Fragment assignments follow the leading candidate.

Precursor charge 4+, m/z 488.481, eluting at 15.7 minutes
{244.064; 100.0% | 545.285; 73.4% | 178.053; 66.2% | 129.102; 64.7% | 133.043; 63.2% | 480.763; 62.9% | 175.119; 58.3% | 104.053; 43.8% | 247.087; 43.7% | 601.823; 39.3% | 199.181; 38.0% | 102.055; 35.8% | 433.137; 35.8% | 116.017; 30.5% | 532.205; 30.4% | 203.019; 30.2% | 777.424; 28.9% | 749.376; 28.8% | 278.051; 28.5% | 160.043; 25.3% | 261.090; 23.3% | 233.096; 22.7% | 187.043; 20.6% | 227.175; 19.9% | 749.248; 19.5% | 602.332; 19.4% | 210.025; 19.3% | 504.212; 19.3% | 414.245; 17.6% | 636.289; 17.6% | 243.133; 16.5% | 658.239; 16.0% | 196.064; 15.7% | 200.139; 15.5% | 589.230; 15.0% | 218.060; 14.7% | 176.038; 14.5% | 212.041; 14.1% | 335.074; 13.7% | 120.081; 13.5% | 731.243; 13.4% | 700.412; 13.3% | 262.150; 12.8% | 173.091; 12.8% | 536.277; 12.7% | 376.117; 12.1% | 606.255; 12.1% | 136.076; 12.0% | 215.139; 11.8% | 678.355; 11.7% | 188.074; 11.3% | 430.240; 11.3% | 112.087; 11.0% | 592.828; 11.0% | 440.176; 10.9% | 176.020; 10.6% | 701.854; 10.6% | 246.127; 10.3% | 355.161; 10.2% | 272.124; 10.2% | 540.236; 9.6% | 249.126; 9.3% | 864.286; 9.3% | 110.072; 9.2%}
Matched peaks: 175.119 y1, 430.240 y7++, 480.763 y8++, 545.285 y9++, 601.823 y10++, 261.090 b2, 376.117 b3, 433.137 b4, 532.205 b5, 589.230 b6, 536.277 y9-H2O++, 731.243 b7-H2O, 233.096 a2, 504.212 a5, 272.124 int(DGV), 102.055 Imm-E, 104.053 Imm-M, 112.087 Imm-R-NH3, 133.043 Imm-C(cam)
First choice: MEDGVGC[Carbamidomethyl]LETAEEAKRR (secure, 99%)
PTMs: carbamidomethylation on C7; Calculated mass: 1949.8935 Da; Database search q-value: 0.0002; From protein: Myosin-9 (Myh9, Q8VDD5); Position in protein: 1373-1389; Precursor neutral mass: 1949.895 Da

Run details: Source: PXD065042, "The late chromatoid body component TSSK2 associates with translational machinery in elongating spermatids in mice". The sample was sourced from Mus musculus. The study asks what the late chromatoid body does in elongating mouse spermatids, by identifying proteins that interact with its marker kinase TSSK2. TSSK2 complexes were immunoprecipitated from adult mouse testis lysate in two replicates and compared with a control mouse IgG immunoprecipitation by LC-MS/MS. Sample conditions: strain: C57BL/6; material: testis lysate; treatment: anti-TSSK2 immunoprecipitation; extract: co-immunoprecipitation on Protein G beads. The digesting enzyme was trypsin. Instrument: Q Exactive HF (fragmentation by HCD).